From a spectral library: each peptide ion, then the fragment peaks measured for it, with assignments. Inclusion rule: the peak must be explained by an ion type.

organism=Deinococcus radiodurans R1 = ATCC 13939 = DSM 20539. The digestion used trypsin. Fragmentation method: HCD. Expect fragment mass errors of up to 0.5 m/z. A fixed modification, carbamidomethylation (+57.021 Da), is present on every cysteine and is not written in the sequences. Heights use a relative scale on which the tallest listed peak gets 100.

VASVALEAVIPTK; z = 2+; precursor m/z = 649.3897
129.1 / 19.0 <y1-H2O>, 143.1 / 17.9 <a2>, 147.2 / 22.9 <y1>, 171.1 / 27.0 <b2>, 240.2 / 21.2 <b3-H2O>, 248.3 / 17.4 <y2>, 258.1 / 26.1 <b3>, 329.2 / 19.0 <a4>
339.2 / 12.7 <b4-H2O>, 345.3 / 100.0 <y3>, 357.2 / 11.0 <b4>, 458.3 / 21.8 <y4>, 628.6 / 26.7 <y6>, 652.5 / 26.1 <b7-H2O>, 757.6 / 46.3 <y7>, 822.5 / 17.4 <b9-H2O>
840.5 / 11.7 <b9>, 870.7 / 16.9 <y8>, 941.7 / 41.4 <y9>, 942.6 / 20.6 <y9 iso1>, 1127.8 / 11.3 <y11>
Confidence: almost certain

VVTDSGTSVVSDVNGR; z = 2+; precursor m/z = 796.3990
171.2 / 60.8 <a2>, 199.2 / 56.9 <b2>, 346.2 / 36.6 <y3>, 415.3 / 16.8 <b4>, 445.4 / 17.6 <y4>, 502.3 / 19.6 <b5>, 531.4 / 25.4 <a6>, 647.4 / 54.6 <y6>
746.7 / 62.2 <y7>, 828.5 / 38.9 <b9-H2O or y8-NH3>, 845.7 / 55.5 <y8>, 932.6 / 100.0 <y9>, 1033.7 / 22.5 <y10>, 1090.7 / 79.0 <y11>, 1091.7 / 53.4 <y11 iso1>, 1177.8 / 38.6 <y12>
1292.7 / 55.2 <y13>, 1393.9 / 65.4 <y14>, 1394.9 / 59.4 <y14 iso1>
Confidence: almost certain

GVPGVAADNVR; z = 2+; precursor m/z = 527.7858
129.2 / 23.9 <a2>, 157.1 / 8.7 <b2>, 175.2 / 10.2 <y1>, 254.3 / 26.0 <b3>, 311.4 / 5.2 <b4>, 388.3 / 15.0 <y3>, 449.9 / 100.0 <y9++>, 486.4 / 2.6 <y4-NH3>
503.4 / 11.1 <y4>, 574.4 / 32.0 <y5>, 645.5 / 65.3 <y6>, 646.4 / 13.3 <y6 iso1>, 667.5 / 2.9 <b8>, 744.6 / 20.8 <y7>, 745.4 / 4.6 <y7 iso1>, 801.5 / 50.1 <y8>
802.4 / 10.2 <y8 iso1>, 898.6 / 21.3 <y9>, 899.7 / 5.2 <y9 iso1>
Confidence: almost certain

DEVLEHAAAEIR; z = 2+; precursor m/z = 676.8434
157.2 / 26.4 <y1-H2O>, 175.2 / 33.9 <y1>, 245.2 / 78.1 <b2>, 288.3 / 38.3 <y2>, 344.2 / 43.2 <b3>, 417.3 / 37.8 <y3>, 429.3 / 20.6 <a4>, 457.4 / 16.0 <b4>
488.4 / 13.0 <y4>, 559.5 / 59.6 <y5>, 630.4 / 68.5 <y6>, 631.4 / 25.5 <y6 iso1>, 723.7 / 32.4 <b6>, 767.6 / 80.4 <y7>, 896.7 / 100.0 <y8>, 897.7 / 13.3 <y8 iso1>
1009.8 / 42.9 <y9>
Confidence: almost certain

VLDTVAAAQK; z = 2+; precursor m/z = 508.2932
147.2 / 7.0 <y1>, 185.3 / 72.1 <a2>, 213.2 / 28.1 <b2>, 275.3 / 6.8 <y2>, 328.2 / 10.2 <b3>, 346.3 / 9.8 <y3>, 400.3 / 2.7 <y4-NH3>, 411.3 / 4.6 <b4-H2O>
417.3 / 14.3 <y4>, 488.4 / 20.3 <y5>, 489.3 / 2.7 <y5 iso1>, 499.5 / 8.8 <prec-H2O++>, 587.4 / 16.8 <y6>, 688.5 / 24.8 <y7>, 785.5 / 6.3 <y8-H2O>, 803.5 / 100.0 <y8>
804.4 / 15.5 <y8 iso1>, 916.7 / 24.3 <y9>, 917.5 / 5.7 <y9 iso1>
Confidence: almost certain

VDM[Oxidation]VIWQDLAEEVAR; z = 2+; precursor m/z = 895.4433
187.2 / 26.1 <a2>, 345.3 / 35.4 <y3>, 362.2 / 100.0 <b3>, 363.2 / 19.0 <b3 iso1>, 461.1 / 21.5 <b4>, 574.3 / 20.8 <b5>, 742.4 / 25.6 <b6-H2O>, 787.5 / 66.8 <y7>
902.6 / 57.2 <y8>, 1030.7 / 66.7 <y9>, 1031.7 / 34.8 <y9 iso1>, 1216.8 / 76.2 <y10>, 1218.0 / 20.9 <y10 iso1>, 1330.1 / 54.0 <y11>
Confidence: almost certain